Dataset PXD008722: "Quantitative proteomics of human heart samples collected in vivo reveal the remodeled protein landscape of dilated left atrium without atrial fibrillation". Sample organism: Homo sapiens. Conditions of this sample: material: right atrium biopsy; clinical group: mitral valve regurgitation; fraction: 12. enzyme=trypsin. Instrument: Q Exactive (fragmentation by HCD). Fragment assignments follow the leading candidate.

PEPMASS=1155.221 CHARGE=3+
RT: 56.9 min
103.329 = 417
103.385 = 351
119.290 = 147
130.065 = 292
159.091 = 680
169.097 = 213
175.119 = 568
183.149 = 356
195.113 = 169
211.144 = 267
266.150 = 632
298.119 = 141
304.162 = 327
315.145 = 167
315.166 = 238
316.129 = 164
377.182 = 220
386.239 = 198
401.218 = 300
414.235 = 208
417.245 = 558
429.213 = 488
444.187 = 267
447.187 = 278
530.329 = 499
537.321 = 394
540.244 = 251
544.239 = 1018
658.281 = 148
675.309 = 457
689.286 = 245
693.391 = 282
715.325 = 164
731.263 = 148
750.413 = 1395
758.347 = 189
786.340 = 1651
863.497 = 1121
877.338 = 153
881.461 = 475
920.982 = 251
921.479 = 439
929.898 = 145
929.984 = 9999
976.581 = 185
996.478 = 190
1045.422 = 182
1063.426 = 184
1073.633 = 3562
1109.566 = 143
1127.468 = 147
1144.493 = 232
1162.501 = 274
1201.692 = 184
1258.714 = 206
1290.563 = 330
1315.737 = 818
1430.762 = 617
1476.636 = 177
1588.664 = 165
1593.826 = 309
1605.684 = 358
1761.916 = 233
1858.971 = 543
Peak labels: 175.119 y1 | 304.162 y2 | 417.245 y3 | 530.329 y4 | 693.391 y5 | 750.413 y6 | 863.497 y7 | 976.581 y8 | 1073.633 y9 | 537.321 y9^2+ | 1201.692 y10 | 1258.714 y11 | 1315.737 y12 | 1430.762 y13 | 1593.826 y14 | 1761.916 y16 | 881.461 y16^2+ | 1858.971 y17 | 929.984 y17^2+ | 315.166 b3 | 414.235 b4 | 715.325 b7 | 1063.426 b10 | 1162.501 b11 | 1290.563 b12 | 1476.636 b13 | 1605.684 b14 | 920.982 y17-H2O^2+ | 921.479 y17-NH3^2+ | 1045.422 b10-H2O | 1144.493 b11-H2O | 1588.664 b14-NH3 | 386.239 a4 | 169.097 internal PA | 183.149 internal PI-CO | 195.113 internal PP | 211.144 internal PI | 266.150 internal PPA | 298.119 internal WE-H2O | 315.145 internal QW | 316.129 internal WE | 429.213 internal PPAY | 444.187 internal QWE | 447.187 internal PAYD | 544.239 internal PPAYD | 159.091 immonium W
First choice: ISNVGEDSC(cam)TVQWEPPAYDGGQPILGYILER
Estimated probability: 99%
Modified residues: carbamidomethylation on C9; Monoisotopic mass: 3462.6402 Da; Intensity explained: 85%; Protein match: Myosin-binding protein C, cardiac-type (MYBPC3, Q14896); Location: 780-810; Organism: Homo sapiens; Measured neutral mass: 3462.641 Da; Order not fixed by the main ion series: I1-N3, G5-D7, S8-T10, P16-A17